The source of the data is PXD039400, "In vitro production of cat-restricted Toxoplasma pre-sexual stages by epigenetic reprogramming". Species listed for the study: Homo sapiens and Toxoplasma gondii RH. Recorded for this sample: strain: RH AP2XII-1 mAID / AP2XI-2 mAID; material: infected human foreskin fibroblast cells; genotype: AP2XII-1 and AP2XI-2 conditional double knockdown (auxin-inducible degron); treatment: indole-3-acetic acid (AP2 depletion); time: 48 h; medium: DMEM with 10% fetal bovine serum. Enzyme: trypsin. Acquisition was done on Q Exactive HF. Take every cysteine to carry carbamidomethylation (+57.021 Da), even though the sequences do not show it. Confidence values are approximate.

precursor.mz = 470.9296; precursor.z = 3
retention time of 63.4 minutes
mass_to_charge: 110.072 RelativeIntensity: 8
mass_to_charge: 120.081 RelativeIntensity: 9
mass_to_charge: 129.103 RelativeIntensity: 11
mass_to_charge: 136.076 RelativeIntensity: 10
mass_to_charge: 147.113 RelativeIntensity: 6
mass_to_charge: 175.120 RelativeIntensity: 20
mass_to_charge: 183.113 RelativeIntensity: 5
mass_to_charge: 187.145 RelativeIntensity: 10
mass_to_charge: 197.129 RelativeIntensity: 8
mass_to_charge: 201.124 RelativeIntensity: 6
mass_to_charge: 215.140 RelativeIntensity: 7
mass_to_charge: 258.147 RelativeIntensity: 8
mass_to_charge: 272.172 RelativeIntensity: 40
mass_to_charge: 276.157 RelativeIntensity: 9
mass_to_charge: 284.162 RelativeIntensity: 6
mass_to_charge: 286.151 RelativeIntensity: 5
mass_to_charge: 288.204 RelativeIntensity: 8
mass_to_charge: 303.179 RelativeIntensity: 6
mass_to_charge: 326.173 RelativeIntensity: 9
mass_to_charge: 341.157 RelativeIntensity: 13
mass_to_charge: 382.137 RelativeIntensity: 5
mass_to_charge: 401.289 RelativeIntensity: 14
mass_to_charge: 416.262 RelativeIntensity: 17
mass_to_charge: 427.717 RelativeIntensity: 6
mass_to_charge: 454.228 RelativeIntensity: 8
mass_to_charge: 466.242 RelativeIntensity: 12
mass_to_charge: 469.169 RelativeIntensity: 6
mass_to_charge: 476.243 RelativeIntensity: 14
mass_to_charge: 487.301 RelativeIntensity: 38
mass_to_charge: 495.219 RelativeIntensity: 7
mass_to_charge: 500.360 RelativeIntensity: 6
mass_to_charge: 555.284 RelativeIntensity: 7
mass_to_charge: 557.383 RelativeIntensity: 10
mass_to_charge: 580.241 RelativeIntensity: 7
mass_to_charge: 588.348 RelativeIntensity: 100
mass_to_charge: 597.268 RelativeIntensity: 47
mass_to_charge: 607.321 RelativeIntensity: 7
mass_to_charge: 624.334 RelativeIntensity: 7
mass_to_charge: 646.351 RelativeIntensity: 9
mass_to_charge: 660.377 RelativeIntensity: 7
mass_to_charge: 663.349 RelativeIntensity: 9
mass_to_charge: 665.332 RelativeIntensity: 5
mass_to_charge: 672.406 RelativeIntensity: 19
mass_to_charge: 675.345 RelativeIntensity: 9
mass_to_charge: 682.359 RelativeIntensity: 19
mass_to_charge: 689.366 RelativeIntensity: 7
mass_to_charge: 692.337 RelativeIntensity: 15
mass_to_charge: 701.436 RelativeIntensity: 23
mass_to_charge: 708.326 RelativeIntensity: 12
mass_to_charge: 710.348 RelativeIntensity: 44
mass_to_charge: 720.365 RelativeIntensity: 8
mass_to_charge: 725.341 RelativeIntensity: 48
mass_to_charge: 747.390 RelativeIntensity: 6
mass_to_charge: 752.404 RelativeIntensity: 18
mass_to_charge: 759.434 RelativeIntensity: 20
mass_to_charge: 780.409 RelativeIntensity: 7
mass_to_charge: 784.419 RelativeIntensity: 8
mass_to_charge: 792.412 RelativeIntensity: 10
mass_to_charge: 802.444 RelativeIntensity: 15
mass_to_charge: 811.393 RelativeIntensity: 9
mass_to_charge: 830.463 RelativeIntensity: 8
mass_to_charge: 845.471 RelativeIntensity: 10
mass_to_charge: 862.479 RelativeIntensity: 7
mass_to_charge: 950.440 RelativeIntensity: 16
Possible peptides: {"KSHEDILTAIQR": "very high, 99%"}
Chemical formula: C60H103N19O20
Share of listed intensity explained: 42%
Bonds covered: 7 of 11
Source protein: Transmembrane domain-containing protein (BN1205_066980, B9PMK8)
Residues: 507-518
Taxon: Toxoplasma gondii
Precursor neutral mass: 1409.767 Da
Stretches of unproven order: K1-D5
Labelled peaks: 175.120 is y1, 303.179 is y2, 416.262 is y3, 487.301 is y4, 588.348 is y5, 701.436 is y6, 597.268 is b5, 710.348 is b6, 286.151 is y2-NH3, 580.241 is b5-NH3, 692.337 is b6-H2O, 454.228 is b8-NH3 2+, 682.359 is a6, 382.137 is int HED, 469.169 is int SHED, 495.219 is int HEDI, 110.072 is imm. H